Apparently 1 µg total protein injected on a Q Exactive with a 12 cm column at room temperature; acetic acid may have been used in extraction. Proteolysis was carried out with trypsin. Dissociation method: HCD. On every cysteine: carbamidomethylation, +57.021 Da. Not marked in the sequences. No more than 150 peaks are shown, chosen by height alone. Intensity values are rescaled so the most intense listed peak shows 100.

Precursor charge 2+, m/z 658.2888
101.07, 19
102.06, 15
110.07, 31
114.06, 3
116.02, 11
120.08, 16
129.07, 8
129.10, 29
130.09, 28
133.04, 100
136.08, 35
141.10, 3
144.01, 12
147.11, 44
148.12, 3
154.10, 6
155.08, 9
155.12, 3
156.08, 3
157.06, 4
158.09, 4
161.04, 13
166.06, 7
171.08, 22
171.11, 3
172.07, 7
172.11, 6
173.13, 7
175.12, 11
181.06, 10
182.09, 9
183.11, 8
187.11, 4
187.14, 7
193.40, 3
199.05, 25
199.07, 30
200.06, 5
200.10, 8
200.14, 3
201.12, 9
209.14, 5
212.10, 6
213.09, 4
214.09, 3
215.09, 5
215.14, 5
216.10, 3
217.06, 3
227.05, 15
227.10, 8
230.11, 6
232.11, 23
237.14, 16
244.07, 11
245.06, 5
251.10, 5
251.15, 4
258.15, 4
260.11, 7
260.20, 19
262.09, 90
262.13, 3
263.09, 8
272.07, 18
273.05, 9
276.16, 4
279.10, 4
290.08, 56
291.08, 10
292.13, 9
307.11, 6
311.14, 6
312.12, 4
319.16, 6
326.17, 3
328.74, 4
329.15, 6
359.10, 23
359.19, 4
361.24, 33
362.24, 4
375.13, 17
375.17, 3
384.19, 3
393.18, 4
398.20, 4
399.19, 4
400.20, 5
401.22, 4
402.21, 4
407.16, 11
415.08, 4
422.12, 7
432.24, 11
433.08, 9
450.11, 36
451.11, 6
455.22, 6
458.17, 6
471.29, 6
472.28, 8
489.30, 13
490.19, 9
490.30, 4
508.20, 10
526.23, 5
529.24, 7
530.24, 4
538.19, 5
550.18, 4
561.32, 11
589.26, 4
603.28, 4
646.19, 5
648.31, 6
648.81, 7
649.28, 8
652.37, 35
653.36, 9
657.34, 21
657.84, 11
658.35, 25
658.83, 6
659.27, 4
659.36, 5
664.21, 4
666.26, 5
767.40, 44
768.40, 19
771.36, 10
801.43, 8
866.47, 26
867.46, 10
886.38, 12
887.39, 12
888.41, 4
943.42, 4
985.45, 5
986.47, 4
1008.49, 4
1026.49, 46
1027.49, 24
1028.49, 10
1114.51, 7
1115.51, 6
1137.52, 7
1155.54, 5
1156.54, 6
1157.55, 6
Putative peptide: CECVDYQTLK
Confidence: 0.99
Mods: only the fixed ones | Elemental formula: C54H86N14O20S2 | Theoretical neutral mass: 1314.5584 Da | Mass error: +3.5 ppm | Share of listed intensity explained: 53% | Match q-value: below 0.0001 | Precursor neutral mass: 1314.563 Da | Residues whose order the peaks leave open: none
Matched peaks: 133.04 is a1, 262.09 is a2, 290.08 is b2, 1026.49 is y8, 767.40 is y6, 147.11 is y1, 450.11 is b3, 136.08 is Imm-Y, 652.37 is y5, 361.24 is y3, 129.10 is y1-H2O, 130.09 is y1-NH3, 866.47 is y7, 232.11 is int. CV-CO, 768.40 is y6 isotope, 260.20 is y2, 101.07 is Imm-Q, 272.07 is b2-H2O, 102.06 is Imm-E, 489.30 is y4, 407.16 is int. DYQ, 867.46 is y7 isotope, 291.08 is b2 isotope, 508.20 is int. DYQT, 292.13 is int. YQ, 472.28 is y4-NH3, 263.09 is a2 isotope, 649.28 is prec-H2O++, 187.14 is int. TL-CO, 422.12 is a3, 1137.52 is y9-H2O, 260.11 is int. CV, 1156.54 is y9 isotope, 230.11 is int. QT, 451.11 is b3 isotope, 212.10 is int. QT-H2O, 471.29 is y4-H2O, 1157.55 is y9 2nd isotope, 1155.54 is y9, 251.10 is int. DY-CO, 646.19 is b5-H2O, 215.14 is int. TL, 490.30 is y4 isotope, 279.10 is int. DY, 664.21 is b5, 1008.49 is y8-H2O, 393.18 is int. YQT, 362.24 is y3 isotope, 148.12 is y1 isotope